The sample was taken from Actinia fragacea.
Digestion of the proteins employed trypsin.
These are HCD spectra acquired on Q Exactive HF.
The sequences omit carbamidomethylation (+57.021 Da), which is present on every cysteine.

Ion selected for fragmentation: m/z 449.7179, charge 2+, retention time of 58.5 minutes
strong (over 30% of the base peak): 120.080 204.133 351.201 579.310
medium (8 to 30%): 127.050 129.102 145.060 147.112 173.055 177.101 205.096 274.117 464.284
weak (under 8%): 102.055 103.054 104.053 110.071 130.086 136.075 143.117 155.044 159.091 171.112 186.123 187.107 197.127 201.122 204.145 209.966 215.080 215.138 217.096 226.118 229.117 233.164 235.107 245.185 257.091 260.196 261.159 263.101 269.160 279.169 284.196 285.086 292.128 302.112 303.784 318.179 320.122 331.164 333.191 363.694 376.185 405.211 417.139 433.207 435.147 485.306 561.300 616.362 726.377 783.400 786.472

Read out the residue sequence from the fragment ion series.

The neutral mass calculated from the precursor m/z 449.7179 and charge 2+ is 897.421 Da.

y ladder from the C-terminus, baseline water + proton = 19.018:
y1 147.112: +128.094 = K
y2 204.133: +57.021 = G
y3 351.201: +147.068 = F
y4 464.284: +113.083 = L/I
y5 579.310: +115.026 = D
y6 726.377: +147.067 = F
y7 783.400: +57.023 = G
Last y ion to whole peptide (MH+): 115.03 = D

Here is the b series, read from the N-terminus and starting from a proton (1.007):
b2 173.055: +172.048 = a gap that could be D + G
b3 320.122: +147.067 = F
b4 435.147: +115.025 = D

The assignment is DGFDIFGK, and calculation gives its mass as 897.423 Da. Caveat: nothing in these steps tells L from I.

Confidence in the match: confident
Fragment ions: 120.08 is F immonium; 129.10 is y1-H2O; 130.09 is y1-NH3; 145.06 is a2; 147.11 is y1; 155.04 is b2-H2O; 173.06 is b2; 177.10 is internal-GF-CO; 186.12 is y2-H2O; 187.11 is y2-NH3; 201.12 is internal-DI-CO; 204.13 is y2; 205.10 is internal-GF; 229.12 is internal-DI; 233.16 is internal-IF-CO; 235.11 is internal-FD-CO; 261.16 is internal-IF; 263.10 is internal-FD; 292.13 is a3; 302.11 is b3-H2O; 318.18 is internal-IFG; 320.12 is b3; 333.19 is y3-H2O; 351.20 is y3; 363.69 is y6^2; 376.19 is internal-FDI; 417.14 is b4-H2O; 433.21 is internal-GFDI; 435.15 is b4; 464.28 is y4; 561.30 is y5-H2O; 579.31 is y5; 726.38 is y6; 783.40 is y7